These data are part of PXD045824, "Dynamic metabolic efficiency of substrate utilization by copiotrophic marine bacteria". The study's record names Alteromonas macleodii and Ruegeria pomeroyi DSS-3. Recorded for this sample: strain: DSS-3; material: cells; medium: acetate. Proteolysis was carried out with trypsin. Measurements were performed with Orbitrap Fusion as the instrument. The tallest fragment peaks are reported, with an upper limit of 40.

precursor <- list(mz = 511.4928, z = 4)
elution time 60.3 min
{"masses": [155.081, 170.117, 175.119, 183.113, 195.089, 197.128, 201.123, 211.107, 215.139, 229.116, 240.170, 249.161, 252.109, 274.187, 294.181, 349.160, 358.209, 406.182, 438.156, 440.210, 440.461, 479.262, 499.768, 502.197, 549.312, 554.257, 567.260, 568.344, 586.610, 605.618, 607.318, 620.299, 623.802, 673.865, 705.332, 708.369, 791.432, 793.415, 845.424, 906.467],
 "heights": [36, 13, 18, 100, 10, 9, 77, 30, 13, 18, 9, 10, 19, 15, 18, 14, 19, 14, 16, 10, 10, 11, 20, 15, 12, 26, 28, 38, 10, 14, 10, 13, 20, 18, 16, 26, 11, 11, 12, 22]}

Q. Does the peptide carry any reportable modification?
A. Yes, carbamidomethylation on C11.

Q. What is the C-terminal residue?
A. Residue: lysine (K).

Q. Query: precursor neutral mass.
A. 2041.942 Da, i.e. (m/z − 1.00728) × 4.

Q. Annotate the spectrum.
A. 294.181 -> y2 +FK, 479.262 -> y4 +AN, 607.318 -> y5 +Q, 708.369 -> y6 +T, 845.424 -> y7 +H, 567.260 -> y10++ +GC(+57.02)A, 623.802 -> y11++ +L, 705.332 -> y12++ +Y, 554.257 -> y15+++ +GGH, 586.610 -> y16+++ +P, 605.618 -> y17+++ +G, 229.116 -> b2 +EV, 440.210 -> b5 +GPG, 211.107 -> b2-H2O, 201.123 -> a2, 155.081 -> int(GP), 195.089 -> int(GH), 252.109 -> int(GGH), 349.160 -> int(PGGH)

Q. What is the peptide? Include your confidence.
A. EVGPGGHYLGC(+57.02)AHTQANFK
Reliability: 99%